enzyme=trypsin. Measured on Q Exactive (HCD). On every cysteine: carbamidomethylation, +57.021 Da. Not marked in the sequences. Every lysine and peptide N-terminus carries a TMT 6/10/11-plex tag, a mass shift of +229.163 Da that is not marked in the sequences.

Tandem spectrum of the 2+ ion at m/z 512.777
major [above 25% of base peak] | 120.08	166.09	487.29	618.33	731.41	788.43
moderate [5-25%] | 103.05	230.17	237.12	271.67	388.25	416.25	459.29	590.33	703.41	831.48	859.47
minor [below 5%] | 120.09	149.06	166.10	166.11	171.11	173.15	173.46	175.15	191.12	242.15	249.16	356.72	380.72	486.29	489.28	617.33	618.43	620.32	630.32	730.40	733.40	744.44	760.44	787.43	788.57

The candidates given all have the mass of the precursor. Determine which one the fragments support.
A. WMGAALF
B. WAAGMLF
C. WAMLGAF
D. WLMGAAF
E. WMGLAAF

C; WAMLGAF.

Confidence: 98%
Fragment assignments:
b3 618.33
b5 788.43
y1 166.09
b2 487.29
F immonium 120.08
b4 731.41
b1 416.25
whole tag 230.17
b6 859.47
a3 590.33
y2 237.12
a6 831.48
a4 703.41
a1 388.25
a2 459.29
LG internal 171.11
a5 760.44
LGA internal 242.15